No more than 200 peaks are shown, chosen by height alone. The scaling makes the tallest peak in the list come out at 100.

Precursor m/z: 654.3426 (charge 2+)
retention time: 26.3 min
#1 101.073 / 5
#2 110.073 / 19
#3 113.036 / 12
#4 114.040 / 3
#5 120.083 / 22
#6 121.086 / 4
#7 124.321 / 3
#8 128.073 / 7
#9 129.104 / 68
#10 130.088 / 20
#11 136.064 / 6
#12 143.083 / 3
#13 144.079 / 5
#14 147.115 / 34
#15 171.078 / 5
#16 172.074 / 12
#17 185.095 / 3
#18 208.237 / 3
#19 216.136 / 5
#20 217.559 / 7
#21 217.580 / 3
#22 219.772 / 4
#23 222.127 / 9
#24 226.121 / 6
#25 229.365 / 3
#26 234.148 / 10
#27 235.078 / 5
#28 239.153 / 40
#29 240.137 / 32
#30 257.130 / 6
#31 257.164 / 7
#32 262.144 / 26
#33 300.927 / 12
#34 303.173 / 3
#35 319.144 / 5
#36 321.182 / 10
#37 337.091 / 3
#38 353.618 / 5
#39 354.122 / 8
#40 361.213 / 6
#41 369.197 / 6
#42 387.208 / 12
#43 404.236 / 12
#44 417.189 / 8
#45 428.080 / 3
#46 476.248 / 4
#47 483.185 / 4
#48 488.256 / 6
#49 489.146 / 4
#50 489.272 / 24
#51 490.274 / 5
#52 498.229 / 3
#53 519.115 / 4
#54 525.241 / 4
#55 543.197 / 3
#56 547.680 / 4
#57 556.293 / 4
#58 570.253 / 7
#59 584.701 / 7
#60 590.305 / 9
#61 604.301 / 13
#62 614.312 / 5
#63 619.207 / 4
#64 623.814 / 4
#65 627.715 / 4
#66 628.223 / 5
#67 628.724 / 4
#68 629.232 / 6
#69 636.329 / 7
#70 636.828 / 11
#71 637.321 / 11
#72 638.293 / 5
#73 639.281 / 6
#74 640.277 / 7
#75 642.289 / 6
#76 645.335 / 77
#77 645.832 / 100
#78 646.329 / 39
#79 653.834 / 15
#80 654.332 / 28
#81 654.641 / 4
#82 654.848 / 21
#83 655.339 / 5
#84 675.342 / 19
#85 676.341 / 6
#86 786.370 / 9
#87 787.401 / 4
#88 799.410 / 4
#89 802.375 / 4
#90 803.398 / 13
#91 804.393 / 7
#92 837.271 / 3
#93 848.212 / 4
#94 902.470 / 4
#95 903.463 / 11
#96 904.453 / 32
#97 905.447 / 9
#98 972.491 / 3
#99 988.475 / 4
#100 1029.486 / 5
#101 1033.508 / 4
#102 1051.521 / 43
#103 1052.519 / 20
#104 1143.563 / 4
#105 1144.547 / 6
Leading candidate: QKFTQADGAVDK 0.99
Formula: C56H90N16O20
Monoisotopic mass: 1306.6517 Da
Explained intensity: 61%
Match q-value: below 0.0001
Observed mass: 1306.671 Da
Ion assignments: 101.073 (a1) | 120.083 (imm. F) | 121.086 (imm. F 13C) | 129.104 (y1-H2O) | 130.088 (y1-NH3) | 147.115 (y1) | 239.153 (b2-H2O) | 240.137 (b2-NH3) | 257.164 (b2) | 262.144 (y2) | 361.213 (y3) | 387.208 (b3-NH3) | 404.236 (b3) | 488.256 (b4-NH3) | 489.272 (y5) | 490.274 (y5 13C) | 590.305 (y11++) | 604.301 (y6) | 645.335 (p-H2O++) | 645.832 (p-NH3++) | 646.329 (p-NH3++ 13C) | 675.342 (y7) | 676.341 (y7 13C) | 786.370 (y8-NH3) | 802.375 (b7-NH3) | 803.398 (y8) | 904.453 (y9) | 1033.508 (y10-H2O) | 1051.521 (y10) | 1052.519 (y10 13C) | 1143.563 (b11-H2O) | 1144.547 (b11-NH3)

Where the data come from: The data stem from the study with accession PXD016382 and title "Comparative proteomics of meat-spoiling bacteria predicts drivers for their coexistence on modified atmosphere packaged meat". Sample details: material: bacterial cells; medium: meat simulation medium; time: exponential growth phase. Protein digestion was performed with trypsin. The spectra come from Q Exactive HF-X, and fragmentation was by HCD.